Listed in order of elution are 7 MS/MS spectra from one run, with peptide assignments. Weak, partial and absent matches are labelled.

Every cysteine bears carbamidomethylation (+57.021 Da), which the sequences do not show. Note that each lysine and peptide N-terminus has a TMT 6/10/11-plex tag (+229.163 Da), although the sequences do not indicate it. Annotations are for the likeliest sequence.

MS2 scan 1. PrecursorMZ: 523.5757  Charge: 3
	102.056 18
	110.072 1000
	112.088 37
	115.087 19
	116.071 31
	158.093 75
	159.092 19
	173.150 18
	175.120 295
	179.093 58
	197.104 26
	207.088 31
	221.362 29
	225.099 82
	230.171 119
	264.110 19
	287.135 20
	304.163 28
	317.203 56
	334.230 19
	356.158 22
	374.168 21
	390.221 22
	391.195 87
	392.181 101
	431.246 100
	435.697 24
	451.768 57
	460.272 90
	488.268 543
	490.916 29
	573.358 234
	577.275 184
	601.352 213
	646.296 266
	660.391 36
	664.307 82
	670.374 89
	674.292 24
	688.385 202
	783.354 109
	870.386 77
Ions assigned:
- immonium E, 102.056
- immonium H, 110.072
- immonium R-NH3, 112.088
- y(1)-NH3+, 158.093
- immonium W, 159.092
- y(1)+, 175.120
- internal SH-CO, 197.104
- internal SH-H2O, 207.088
- internal SH, 225.099
- cleaved tag, 230.171
- y(2)-NH3+, 287.135
- y(2)+, 304.163
- b(1)+, 317.203
- y(3)-NH3+, 374.168
- y(3)+, 391.195
- y(6)-H3PO4++, 392.181
- b(2)+, 431.246
- y(7)-H3PO4++, 435.697
- a(3)+, 460.272
- b(3)+, 488.268
- p-H3PO4+++, 490.916
- a(4)+, 573.358
- y(4)+, 577.275
- b(4)+, 601.352
- y(5)-H3PO4+, 646.296
- a(5)+, 660.391
- b(5)-H2O+, 670.374
- b(5)+, 688.385
- y(6)-H3PO4+, 783.354
- y(7)-H3PO4+, 870.386
Matches: {"SNGLSHS[Phospho]WSER": "firm, 99%"}
Cleavages seen: 9 of 10 | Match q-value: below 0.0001

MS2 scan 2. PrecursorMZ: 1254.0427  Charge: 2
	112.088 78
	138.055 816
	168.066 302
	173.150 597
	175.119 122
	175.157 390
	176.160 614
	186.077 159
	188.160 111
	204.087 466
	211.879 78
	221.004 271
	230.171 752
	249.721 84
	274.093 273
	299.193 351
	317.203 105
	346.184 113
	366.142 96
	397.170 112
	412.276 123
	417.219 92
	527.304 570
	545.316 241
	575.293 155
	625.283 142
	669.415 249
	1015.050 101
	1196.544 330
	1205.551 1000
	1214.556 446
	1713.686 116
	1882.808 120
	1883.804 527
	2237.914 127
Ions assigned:
- immonium R-NH3, 112.088
- y(1)+, 175.119
- cleaved tag, 230.171
- y(4)+, 346.184
- b(1)+, 397.170
- b(2)-H3PO4+, 412.276
- y(5)+, 417.219
- b(3)-H3PO4+, 527.304
- y(7)+, 575.293
- b(3)+, 625.283
- y(23)+, 1882.808
Matches: {"S[Phospho]LDGLSGACGGGGSSSSGETGAGGGR": "good, 90%"}
Cleavages seen: 6 of 25 | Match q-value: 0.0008

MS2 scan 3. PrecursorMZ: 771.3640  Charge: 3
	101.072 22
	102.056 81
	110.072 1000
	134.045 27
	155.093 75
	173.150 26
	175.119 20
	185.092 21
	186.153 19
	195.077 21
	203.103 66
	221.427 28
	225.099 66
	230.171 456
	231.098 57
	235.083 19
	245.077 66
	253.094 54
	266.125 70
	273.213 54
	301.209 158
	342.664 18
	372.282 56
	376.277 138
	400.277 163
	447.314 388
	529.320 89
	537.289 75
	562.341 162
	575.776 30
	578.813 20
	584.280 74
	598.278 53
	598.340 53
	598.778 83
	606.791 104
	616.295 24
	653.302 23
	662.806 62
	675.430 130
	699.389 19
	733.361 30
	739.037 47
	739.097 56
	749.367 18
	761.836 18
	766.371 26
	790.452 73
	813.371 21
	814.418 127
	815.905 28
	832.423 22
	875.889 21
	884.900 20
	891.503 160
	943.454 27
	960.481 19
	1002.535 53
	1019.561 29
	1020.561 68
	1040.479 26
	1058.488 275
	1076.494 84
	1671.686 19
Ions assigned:
- immonium Q, 101.072
- immonium E, 102.056
- immonium H, 110.072
- internal DH-CO, 225.099
- cleaved tag, 230.171
- internal DE, 245.077
- internal DH, 253.094
- internal HQ, 266.125
- a(1)+, 273.213
- b(1)+, 301.209
- a(2)+, 372.282
- y(1)+, 376.277
- b(2)+, 400.277
- y(2)+, 447.314
- b(3)+, 529.320
- y(3)+, 562.341
- y(8)++, 578.813
- b(9)-H3PO4++, 598.278
- b(4)-H3PO4+, 598.340
- y(4)+, 675.430
- b(5)-H3PO4+, 699.389
- y(5)+, 790.452
- b(6)-H3PO4+, 814.418
- y(6)+, 891.503
- b(7)-H3PO4+, 943.454
- y(7)-NH3+, 1002.535
- y(7)+, 1019.561
- b(8)-H3PO4+, 1058.488
Matches: {"AVES[Phospho]TDEDHQTDLDAK": "fair, 80%", "AVEST[Phospho]DEDHQTDLDAK": "speculative, 20%"}
The peaks do not settle the modification site.

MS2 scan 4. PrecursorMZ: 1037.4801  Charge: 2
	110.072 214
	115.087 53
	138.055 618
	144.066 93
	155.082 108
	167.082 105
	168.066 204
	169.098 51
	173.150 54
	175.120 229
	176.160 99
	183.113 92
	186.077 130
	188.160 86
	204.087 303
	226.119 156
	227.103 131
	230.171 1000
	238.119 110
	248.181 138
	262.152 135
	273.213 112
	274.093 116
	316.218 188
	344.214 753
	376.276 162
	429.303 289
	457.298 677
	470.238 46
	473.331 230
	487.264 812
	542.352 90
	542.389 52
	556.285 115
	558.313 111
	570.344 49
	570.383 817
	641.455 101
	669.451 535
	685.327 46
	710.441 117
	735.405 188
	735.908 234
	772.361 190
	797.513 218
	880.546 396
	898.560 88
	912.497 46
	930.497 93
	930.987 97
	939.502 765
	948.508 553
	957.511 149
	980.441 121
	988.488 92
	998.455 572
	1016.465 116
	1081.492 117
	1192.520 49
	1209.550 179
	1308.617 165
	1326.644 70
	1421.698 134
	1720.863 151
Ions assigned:
- y(1)+, 175.120
- internal PQ, 226.119
- internal PE, 227.103
- cleaved tag, 230.171
- y(2)+, 262.152
- a(1)+, 316.218
- b(1)+, 344.214
- a(2)+, 429.303
- b(2)+, 457.298
- y(4)-NH3+, 470.238
- y(4)+, 487.264
- a(3)+, 542.389
- y(5)-H3PO4+, 556.285
- b(3)+, 570.383
- a(4)+, 641.455
- b(4)+, 669.451
- y(6)-H3PO4+, 685.327
- y(7)-H3PO4+, 772.361
- b(5)+, 797.513
- b(6)-H3PO4+, 880.546
- p-H3PO4++, 988.488
- y(9)-H3PO4+, 998.455
Matches: {"NILVQT[Phospho]PESES[Phospho]PQSR": "firm, 98%"}
Cleavages seen: 8 of 14

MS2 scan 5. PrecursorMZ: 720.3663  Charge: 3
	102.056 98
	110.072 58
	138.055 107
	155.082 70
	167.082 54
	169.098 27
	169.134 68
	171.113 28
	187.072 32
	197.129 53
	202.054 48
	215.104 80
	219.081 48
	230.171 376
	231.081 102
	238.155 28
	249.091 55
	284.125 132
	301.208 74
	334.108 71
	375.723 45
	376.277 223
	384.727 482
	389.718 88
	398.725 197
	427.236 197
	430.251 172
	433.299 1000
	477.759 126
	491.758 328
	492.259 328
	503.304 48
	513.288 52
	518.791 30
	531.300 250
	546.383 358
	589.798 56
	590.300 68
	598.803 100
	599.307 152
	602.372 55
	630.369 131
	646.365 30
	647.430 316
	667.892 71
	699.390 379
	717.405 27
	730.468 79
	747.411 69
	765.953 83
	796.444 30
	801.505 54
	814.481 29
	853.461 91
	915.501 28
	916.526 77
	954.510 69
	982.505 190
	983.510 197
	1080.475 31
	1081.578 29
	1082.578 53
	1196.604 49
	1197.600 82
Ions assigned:
- immonium E, 102.056
- internal PG, 155.082
- internal LG, 171.113
- internal GE, 187.072
- internal VD, 215.104
- internal AM[Oxidation], 219.081
- cleaved tag, 230.171
- internal M[Oxidation]T-H2O, 231.081
- internal M[Oxidation]T, 249.091
- internal PGE, 284.125
- b(1)+, 301.208
- internal DAM[Oxidation], 334.108
- y(1)+, 376.277
- b(2)+, 430.251
- y(2)+, 433.299
- a(3)+, 503.304
- b(3)-H2O+, 513.288
- b(3)+, 531.300
- y(3)+, 546.383
- a(4)+, 602.372
- b(4)+, 630.369
- y(4)+, 647.430
- b(5)-H3PO4+, 699.390
- y(5)-CH4SO+, 730.468
- b(6)-H3PO4+, 796.444
- y(6)-CH4SO+, 801.505
- b(7)-H3PO4+, 853.461
- b(8)-H3PO4+, 982.505
- b(8)-H3PO4+ isotope, 983.510
- b(8)+, 1080.475
- b(9)-H3PO4+, 1081.578
- b(10)-H3PO4+, 1196.604
Matches: {"AETVS[Phospho]PGEVDAM[Oxidation]TLGK": "firm, 99%"}
Cleavages seen: 9 of 15 | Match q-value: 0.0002

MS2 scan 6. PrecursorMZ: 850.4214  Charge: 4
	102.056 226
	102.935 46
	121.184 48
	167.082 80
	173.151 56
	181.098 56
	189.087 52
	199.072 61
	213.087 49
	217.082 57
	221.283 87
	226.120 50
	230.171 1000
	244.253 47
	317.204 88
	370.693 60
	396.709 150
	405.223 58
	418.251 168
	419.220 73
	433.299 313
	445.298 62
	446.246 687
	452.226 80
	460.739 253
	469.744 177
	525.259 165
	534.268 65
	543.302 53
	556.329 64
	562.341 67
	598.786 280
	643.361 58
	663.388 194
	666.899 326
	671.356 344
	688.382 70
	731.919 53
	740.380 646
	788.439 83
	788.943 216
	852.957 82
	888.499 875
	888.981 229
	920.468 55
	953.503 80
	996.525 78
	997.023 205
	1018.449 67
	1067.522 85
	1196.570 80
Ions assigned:
- immonium E, 102.056
- internal SE-CO, 189.087
- internal SE-H2O, 199.072
- internal SE, 217.082
- internal PQ, 226.120
- cleaved tag, 230.171
- b(1)+, 317.204
- a(2)+, 418.251
- y(2)+, 433.299
- internal SK, 445.298
- b(2)+, 446.246
- b(3)+, 543.302
- y(3)+, 562.341
- a(4)+, 643.361
- y(4)+, 663.388
- y(8)++, 666.899
- b(4)+, 671.356
- internal NESK, 688.382
- b(5)-H3PO4+, 740.380
- y(10)++, 788.439
- y(11)++, 852.957
- y(6)+, 888.499
- y(14)++, 996.525
- b(7)-H2O+, 1018.449
- b(8)-H3PO4+, 1067.522
- b(9)-H3PO4+, 1196.570
Matches: {"SEPQS[Phospho]PTEELSEAENESKPQTEGK": "firm, 99%"}
Cleavages seen: 12 of 23 | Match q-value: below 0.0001

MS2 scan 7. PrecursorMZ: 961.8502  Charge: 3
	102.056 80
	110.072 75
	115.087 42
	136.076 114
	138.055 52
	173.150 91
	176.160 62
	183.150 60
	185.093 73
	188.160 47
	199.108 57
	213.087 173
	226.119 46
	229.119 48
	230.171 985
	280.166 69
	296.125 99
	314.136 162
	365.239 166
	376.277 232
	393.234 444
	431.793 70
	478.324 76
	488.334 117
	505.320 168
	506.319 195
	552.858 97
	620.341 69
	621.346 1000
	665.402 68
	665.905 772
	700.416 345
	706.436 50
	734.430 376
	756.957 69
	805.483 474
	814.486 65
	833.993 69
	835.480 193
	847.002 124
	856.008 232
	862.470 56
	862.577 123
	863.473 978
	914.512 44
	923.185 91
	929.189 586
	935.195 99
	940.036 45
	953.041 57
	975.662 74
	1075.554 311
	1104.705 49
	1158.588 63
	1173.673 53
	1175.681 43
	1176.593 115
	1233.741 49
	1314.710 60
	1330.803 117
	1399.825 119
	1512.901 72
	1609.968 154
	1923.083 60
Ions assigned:
- immonium E, 102.056
- immonium Y, 136.076
- internal PD-CO, 185.093
- internal TP, 199.108
- internal PD, 213.087
- internal ID, 229.119
- cleaved tag, 230.171
- internal PDT-H2O, 296.125
- internal PDT, 314.136
- a(1)+, 365.239
- y(1)+, 376.277
- b(1)+, 393.234
- y(3)++, 431.793
- a(2)+, 478.324
- y(4)++, 488.334
- y(2)+, 505.320
- b(2)+, 506.319
- y(5)++, 552.858
- b(3)+, 621.346
- y(7)++, 665.905
- y(8)-H3PO4++, 700.416
- a(4)+, 706.436
- b(4)+, 734.430
- y(9)-H3PO4++, 756.957
- y(10)-H3PO4++, 805.483
- a(5)+, 835.480
- y(11)-H3PO4++, 856.008
- y(3)+, 862.577
- b(5)+, 863.473
- p-H3PO4+++, 929.189
- y(4)+, 975.662
- b(7)+, 1075.554
- y(5)+, 1104.705
- b(8)-H2O+, 1158.588
- b(8)+, 1176.593
- y(6)+, 1233.741
- y(7)+, 1330.803
- y(8)-H3PO4+, 1399.825
- y(9)-H3PO4+, 1512.901
- y(10)-H3PO4+, 1609.968
- y(13)-H3PO4+, 1923.083
Matches: {"YIDLEPDTPLS[Phospho]PEELKEK": "firm, 99%"}
Cleavages seen: 14 of 17

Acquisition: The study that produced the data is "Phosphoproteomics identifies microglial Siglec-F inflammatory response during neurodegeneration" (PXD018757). The specimen is from Mus musculus. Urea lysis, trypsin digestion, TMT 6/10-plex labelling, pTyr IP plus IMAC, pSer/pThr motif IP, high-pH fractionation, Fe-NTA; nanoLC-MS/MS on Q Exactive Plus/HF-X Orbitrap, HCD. Conditions of this sample: method: TMT labelled, phosphopeptide enrichment, LC-MS/MS. For digestion, trypsin was used. MS/MS fragmentation: HCD.